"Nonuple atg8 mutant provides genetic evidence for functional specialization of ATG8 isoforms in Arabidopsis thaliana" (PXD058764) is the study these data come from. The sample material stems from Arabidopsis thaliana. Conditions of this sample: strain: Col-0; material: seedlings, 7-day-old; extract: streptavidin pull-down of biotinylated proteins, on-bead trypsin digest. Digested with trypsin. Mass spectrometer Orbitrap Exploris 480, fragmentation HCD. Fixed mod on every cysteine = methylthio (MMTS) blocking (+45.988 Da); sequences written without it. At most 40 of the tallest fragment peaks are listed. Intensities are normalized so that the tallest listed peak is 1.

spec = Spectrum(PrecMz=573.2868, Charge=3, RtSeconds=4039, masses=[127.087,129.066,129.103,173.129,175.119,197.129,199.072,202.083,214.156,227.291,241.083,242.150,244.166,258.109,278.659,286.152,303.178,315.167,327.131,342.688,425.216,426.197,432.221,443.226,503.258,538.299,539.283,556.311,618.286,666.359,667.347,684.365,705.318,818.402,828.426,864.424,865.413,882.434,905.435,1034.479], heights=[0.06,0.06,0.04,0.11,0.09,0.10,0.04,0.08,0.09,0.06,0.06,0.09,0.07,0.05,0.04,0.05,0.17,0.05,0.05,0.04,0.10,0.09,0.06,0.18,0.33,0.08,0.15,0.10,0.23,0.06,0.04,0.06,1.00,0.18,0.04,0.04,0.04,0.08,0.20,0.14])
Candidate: QISNLQQSISDAEQR at M+1
Estimated confidence: 70%
Alternative assignments: QISNLQQ[Deamidated]SISDAEQR, 20%
A deamidated peptide is hard to tell from a heavier isotope of the unmodified one.
Fragment matches for the leading candidate:
y1+ 175.119
y2+ 303.178
y3+ 432.221
y4+ 503.258
y5+ 618.286
y6+ 705.318
y7+ 818.402
y8+ 905.435
b2+ 242.150
b4+ 443.226
b5+ 556.311
b6+ 684.365
y2-NH3+ 286.152
b4-H2O+ 425.216
b4-NH3+ 426.197
b5-H2O+ 538.299
b5-NH3+ 539.283
b6-H2O+ 666.359
b6-NH3+ 667.347
b8-NH3+ 882.434
a2+ 214.156
int. SN 202.083
int. EQ 258.109
int. ISN 315.167